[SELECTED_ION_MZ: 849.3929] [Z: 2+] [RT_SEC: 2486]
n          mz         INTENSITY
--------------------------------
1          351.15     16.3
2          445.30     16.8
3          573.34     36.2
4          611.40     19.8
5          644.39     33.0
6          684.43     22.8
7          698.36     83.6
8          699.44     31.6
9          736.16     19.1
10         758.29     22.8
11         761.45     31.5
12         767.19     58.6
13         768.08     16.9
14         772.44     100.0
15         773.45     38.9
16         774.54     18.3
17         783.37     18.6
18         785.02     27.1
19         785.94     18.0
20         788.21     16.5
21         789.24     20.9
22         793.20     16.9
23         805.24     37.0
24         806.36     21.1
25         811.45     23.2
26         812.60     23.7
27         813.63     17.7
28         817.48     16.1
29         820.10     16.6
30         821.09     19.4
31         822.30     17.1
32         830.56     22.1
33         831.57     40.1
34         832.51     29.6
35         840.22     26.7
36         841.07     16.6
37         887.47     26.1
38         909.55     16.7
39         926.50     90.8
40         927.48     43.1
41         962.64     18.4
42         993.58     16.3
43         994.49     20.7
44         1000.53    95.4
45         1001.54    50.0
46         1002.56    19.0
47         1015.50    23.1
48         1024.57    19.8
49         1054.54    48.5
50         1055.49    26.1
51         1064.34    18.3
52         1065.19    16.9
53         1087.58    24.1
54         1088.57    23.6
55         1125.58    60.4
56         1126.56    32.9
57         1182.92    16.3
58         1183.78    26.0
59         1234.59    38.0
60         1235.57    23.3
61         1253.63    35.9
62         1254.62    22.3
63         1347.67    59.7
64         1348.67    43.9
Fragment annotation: 351.15 [y(3)], 445.30 [b(4)], 573.34 [b(5)], 611.40 [y(5)], 644.39 [b(6)], 684.43 [b(7)-NH3], 698.36 [y(6)], 699.44 [y(6) iso1], 772.44 [b(8)], 773.45 [b(8) iso1], 811.45 [y(7)], 887.47 [b(9)], 926.50 [y(8)], 927.48 [y(8) iso1], 1000.53 [b(10)], 1001.54 [b(10) iso1], 1054.54 [y(10)], 1055.49 [y(10) iso1], 1087.58 [b(11)], 1125.58 [y(11)], 1126.56 [y(11) iso1], 1234.59 [b(12)], 1253.63 [y(12)], 1254.62 [y(12) iso1], 1347.67 [b(13)], 1348.67 [b(13) iso1]
Proposed peptide: MEALQAGADISM(+15.99)IGQF
Est. probability: 0.99
Alternatives: nothing close
Chemical formula: C72H116N18O25S2; Explained intensity: 57%; Measured neutral mass: 1696.771 Da; Residues whose order the peaks leave open: M1-L4, G7-A8, G14-F16

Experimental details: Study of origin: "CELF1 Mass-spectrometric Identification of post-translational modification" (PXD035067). Species sampled: Homo sapiens. Sample details: strain: MCF-10A; material: cells, GFP-CELF1 immunoprecipitate gel band; genotype: overexpression of GFP-tagged wild-type CELF1; extract: chymotrypsin digest. Digestion protease: chymotrypsin. Which instrument and fragmentation? Orbitrap Fusion Lumos and CID. Fragment masses are of low resolution, good to about 0.5 m/z.